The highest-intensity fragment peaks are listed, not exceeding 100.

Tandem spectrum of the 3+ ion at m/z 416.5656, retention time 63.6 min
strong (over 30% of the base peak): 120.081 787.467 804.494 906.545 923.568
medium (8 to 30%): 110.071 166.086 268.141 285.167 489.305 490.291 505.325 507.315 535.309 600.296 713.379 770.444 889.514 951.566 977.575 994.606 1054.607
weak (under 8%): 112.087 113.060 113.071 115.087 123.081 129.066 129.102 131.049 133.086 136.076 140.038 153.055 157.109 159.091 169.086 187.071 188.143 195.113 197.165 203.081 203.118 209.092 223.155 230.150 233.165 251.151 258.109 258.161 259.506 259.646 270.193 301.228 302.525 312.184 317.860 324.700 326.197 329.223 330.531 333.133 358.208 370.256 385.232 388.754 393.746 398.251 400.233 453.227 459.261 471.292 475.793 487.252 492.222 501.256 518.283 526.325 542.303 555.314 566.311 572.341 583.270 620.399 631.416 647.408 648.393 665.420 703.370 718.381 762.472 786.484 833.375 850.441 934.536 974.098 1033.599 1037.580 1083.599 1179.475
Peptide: QRIHLRFMF
Confidence: confident, 99%
Chemical formula: C58H90N18O11S
Calculated monoisotopic mass: 1246.6757 Da
Share of listed intensity explained: 55%
Source protein: Dedicator of cytokinesis protein 2 (DOCK2, Q92608)
Taxon: Homo sapiens
Peaks accounted for:
* 166.086 = y1
* 600.296 = y4
* 713.379 = y5
* 850.441 = y6
* 285.167 = b2
* 398.251 = b3
* 535.309 = b4
* 648.393 = b5
* 324.700 = b5++
* 804.494 = b6
* 951.566 = b7
* 583.270 = y4-NH3
* 268.141 = b2-NH3
* 518.283 = b4-NH3
* 259.646 = b4-NH3++
* 786.484 = b6-H2O
* 787.467 = b6-NH3
* 393.746 = b6-H2O++
* 934.536 = b7-NH3
* 370.256 = a3
* 507.315 = a4
* 620.399 = a5
* 923.568 = a7
* 223.155 = internal-IH-CO
* 251.151 = internal-IH
* 270.193 = internal-RI
* 110.071 = imm. H
* 112.087 = imm. R-NH3
* 120.081 = imm. F

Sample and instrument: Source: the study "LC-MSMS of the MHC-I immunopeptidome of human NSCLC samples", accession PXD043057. Source organism: Homo sapiens. Sample details: material: lung tumor tissue; clinical group: non-small cell lung carcinoma; extract: MHC class I immunoprecipitation (W6/32), eluted peptides. Take into account that no protease digestion was applied to these peptides. Data acquired on orbitrap.